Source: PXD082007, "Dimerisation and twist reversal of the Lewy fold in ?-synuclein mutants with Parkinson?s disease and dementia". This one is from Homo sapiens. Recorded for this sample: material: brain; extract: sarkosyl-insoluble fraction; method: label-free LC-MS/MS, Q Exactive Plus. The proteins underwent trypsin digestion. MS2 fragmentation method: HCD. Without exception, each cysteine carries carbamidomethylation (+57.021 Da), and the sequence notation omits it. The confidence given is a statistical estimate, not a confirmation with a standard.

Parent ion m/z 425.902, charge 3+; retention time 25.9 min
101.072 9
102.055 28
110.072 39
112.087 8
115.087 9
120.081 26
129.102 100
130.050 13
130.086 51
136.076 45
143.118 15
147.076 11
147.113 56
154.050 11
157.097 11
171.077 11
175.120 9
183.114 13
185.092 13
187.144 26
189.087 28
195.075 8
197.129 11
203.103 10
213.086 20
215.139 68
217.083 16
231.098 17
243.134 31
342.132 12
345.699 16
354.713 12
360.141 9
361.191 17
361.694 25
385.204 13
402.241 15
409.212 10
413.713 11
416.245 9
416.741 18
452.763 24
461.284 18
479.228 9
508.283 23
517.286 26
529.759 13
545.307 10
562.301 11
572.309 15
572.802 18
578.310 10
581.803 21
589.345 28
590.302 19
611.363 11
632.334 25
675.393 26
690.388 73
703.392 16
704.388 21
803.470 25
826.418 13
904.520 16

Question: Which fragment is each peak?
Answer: 147.113 y1 +K; 461.284 y4 +ARS; 589.345 y5 +Q; 690.388 y6 +T; 345.699 y6(2+); 803.470 y7 +I; 402.241 y7(2+); 904.520 y8 +T; 452.763 y8(2+); 517.286 y9(2+) +E; 581.803 y10(2+) +E; 243.134 b2 +LE; 129.102 y1-H2O; 130.086 y1-NH3; 572.309 y5-NH3; 508.283 y9-H2O(2+); 572.802 y10-H2O(2+); 215.139 a2; 342.132 internal EET-H2O; 360.141 internal EET; 101.072 imm. Q; 102.055 imm. E; 112.087 imm. R-NH3

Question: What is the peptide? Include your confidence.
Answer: LEETITQARSK
ID confidence: secure